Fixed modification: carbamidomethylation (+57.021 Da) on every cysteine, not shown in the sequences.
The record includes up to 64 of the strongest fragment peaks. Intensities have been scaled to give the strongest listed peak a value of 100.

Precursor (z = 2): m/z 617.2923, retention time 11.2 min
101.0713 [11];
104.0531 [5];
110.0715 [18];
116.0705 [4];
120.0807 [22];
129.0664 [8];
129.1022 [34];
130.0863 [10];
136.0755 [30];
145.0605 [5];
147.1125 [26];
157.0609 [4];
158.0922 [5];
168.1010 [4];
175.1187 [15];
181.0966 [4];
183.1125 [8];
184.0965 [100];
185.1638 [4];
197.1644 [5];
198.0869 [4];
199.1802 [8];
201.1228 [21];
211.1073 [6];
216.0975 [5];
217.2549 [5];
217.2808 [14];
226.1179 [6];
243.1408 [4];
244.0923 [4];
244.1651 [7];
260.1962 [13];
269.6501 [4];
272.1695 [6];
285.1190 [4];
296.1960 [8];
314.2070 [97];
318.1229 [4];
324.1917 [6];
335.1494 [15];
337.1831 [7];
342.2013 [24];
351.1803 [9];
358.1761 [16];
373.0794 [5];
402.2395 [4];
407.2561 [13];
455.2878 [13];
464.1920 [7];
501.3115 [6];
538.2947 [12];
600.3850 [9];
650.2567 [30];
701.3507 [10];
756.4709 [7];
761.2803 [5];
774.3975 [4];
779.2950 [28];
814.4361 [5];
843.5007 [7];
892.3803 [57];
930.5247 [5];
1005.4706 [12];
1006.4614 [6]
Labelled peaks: 314.2070 is a_2 | 892.3803 is y_7 | 650.2567 is y_5 | 779.2950 is y_6 | 342.2013 is b_2 | 201.1228 is a_1 | 335.1494 is y_2 | 175.1187 is y_1 | 455.2878 is b_3 | 1005.4706 is y_8 | 464.1920 is y_3 | 324.1917 is b_2-H2O | 761.2803 is y_6-H2O | 158.0922 is y_1-NH3 | 318.1229 is y_2-NH3
Leading candidate: K(succ)LLEGEECR - secure
Modified residues: succinylation on K1; Elemental formula: C50H84N14O20S; Matched intensity: 39%; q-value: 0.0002

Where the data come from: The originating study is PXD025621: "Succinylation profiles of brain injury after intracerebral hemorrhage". Sample: Mus musculus. The sample: strain: C57BL/6; material: brain tissue; treatment: sham (saline injection); time: 3 days after surgery; extract: succinyllysine-enriched peptides. Digest: trypsin. Spectra were recorded on Q Exactive HF using HCD fragmentation.